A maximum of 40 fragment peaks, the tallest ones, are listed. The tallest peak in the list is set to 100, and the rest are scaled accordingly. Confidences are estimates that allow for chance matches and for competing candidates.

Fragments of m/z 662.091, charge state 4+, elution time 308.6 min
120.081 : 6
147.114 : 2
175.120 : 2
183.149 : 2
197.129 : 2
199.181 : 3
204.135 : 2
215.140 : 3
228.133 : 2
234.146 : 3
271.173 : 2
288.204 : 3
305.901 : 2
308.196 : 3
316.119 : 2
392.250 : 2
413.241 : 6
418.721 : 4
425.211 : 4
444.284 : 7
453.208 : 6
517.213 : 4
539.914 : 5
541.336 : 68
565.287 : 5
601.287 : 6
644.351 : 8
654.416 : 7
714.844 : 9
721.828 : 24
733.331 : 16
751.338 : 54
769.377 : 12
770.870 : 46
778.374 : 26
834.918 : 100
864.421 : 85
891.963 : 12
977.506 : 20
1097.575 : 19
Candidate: VDTHPSNIILLTC[Carbamidomethyl]DAFGVLPPLSK plus a calcium ion in place of two protons (+37.947 Da), site not determined
Estimated confidence: about even
Neutral mass: 2644.335 Da
Peak labels: 120.081 F immonium, 147.114 y1, 197.129 internal LT-H2O, 215.140 internal LT, 228.133 internal NI, 234.146 y2, 271.173 y5^2+, 308.196 internal LPP, 444.284 y4, 453.208 b4, 541.336 y5, 644.351 b12-NH3^2+, 654.416 y6, 721.828 y13^2+, 733.331 b7-H2O, 751.338 b7, 769.377 y14-H2O^2+, 778.374 y14^2+, 834.918 y15^2+, 864.421 b8, 977.506 b9

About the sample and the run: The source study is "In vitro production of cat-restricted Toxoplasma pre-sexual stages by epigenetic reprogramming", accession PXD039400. Organisms in this study: Homo sapiens and Toxoplasma gondii RH. Sample details: strain: RH AP2XII-1 mAID / AP2XI-2 mAID; material: infected human foreskin fibroblast cells; genotype: AP2XII-1 and AP2XI-2 conditional double knockdown (auxin-inducible degron); treatment: indole-3-acetic acid (AP2 depletion); time: 48 h; medium: DMEM with 10% fetal bovine serum. Enzymatic digestion was performed using trypsin. Which instrument? Q Exactive HF.